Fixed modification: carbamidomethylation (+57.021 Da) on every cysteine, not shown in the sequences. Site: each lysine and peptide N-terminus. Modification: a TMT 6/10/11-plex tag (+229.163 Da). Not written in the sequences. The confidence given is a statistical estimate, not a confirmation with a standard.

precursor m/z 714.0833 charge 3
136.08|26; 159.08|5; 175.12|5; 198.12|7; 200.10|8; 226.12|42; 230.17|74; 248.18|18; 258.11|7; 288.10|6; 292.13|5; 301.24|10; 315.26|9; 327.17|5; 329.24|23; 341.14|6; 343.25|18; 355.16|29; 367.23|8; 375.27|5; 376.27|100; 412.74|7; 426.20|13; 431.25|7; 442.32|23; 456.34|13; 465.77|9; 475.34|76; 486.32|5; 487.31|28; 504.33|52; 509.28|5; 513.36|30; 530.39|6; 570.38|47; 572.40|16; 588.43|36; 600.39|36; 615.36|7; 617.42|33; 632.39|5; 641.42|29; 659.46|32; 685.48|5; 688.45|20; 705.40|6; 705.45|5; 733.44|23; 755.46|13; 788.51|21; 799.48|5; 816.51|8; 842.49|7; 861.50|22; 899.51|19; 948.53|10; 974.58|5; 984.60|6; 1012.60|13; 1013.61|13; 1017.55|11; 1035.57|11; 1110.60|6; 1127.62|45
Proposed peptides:
* VLAQNSGLDPQEAIVK: almost certain, 99%
Modifications: only the fixed ones | Calculated mass: 2139.2305 Da | Cleavages seen: 14 of 15 | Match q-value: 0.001 | From protein: Chaperonin containing T-complex polypeptide subunit zeta (H9AWU2) | Residues: 450-465 | Neutral mass: 2139.228 Da
Peaks accounted for: 376.27 (y1), 475.34 (y2), 230.17 (whole tag), 1127.62 (b9), 226.12 (internal PQ), 588.43 (y3), 659.46 (y4), 513.36 (b3), 355.16 (internal PQE), 641.42 (b4), 442.32 (b2), 329.24 (b1), 788.51 (y5), 899.51 (b7), 426.20 (internal PQEA), 1013.61 (y7), 755.46 (b5), 1012.60 (b8), 301.24 (a1), 200.10 (internal AQ), 842.49 (b6), 258.11 (internal QE), 198.12 (internal PQ-CO), 1110.60 (b9-NH3), 984.60 (a8), 341.14 (internal DPQ)

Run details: This sample is of Haliotis discus hannai origin. Conditions of this sample: run type: fraction series; material: cerebral ganglion; time of day: 00:00 (group D) and 12:00 (group L) mixed in TMT set. Proteins were proteolysed with trypsin. The mass spectrometer used was LTQ FT, with HCD as the fragmentation method.